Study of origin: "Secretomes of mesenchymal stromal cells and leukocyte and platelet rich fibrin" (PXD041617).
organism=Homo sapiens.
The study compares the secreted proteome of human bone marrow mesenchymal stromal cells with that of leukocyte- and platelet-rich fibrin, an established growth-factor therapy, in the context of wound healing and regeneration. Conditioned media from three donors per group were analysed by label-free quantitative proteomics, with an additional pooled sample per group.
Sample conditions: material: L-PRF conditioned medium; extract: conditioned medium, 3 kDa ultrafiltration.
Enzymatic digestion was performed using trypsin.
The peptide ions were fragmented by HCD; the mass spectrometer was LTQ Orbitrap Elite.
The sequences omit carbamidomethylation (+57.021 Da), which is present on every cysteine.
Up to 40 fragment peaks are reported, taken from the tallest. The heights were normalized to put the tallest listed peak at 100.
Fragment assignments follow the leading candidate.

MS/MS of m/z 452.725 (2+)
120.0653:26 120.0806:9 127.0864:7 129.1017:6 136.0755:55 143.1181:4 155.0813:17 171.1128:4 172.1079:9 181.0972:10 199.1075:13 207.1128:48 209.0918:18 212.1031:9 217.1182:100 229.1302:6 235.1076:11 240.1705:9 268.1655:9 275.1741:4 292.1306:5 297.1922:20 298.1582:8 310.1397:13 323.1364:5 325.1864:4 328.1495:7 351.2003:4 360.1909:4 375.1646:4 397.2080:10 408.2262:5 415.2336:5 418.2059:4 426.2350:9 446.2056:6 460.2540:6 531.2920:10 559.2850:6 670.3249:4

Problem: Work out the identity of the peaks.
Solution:
y(1)+ 120.07
int. GP-CO 127.09
Imm-Y 136.08
int. GI-CO 143.12
int. GP 155.08
int. GI 171.11
y(2)-H2O+ 199.11
a(2)+ 207.11
int. GPG 212.10
y(2)+ 217.12
b(2)+ 235.11
int. PGI 268.17
b(3)+ 292.13
int. GPGI 325.19
y(3)-H2O+ 328.15
int. YGPG 375.16
int. PGIE 397.21
a(5)+ 418.21
b(5)+ 446.21
a(6)+ 531.29
b(6)+ 559.29
b(7)-H2O+ 670.32

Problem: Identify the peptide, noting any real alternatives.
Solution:
1. AYGPGIEPT, probability 99%

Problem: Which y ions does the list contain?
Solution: y1 and y2.

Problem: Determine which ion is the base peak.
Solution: Peak m/z 217.1182 -> y(2)+: the last 2 residues (PT), charge 1+.

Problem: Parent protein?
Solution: Filamin-A (FLNA, P21333), residues 286 to 294.

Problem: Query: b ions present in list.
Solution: b2, b3, b5 and b6.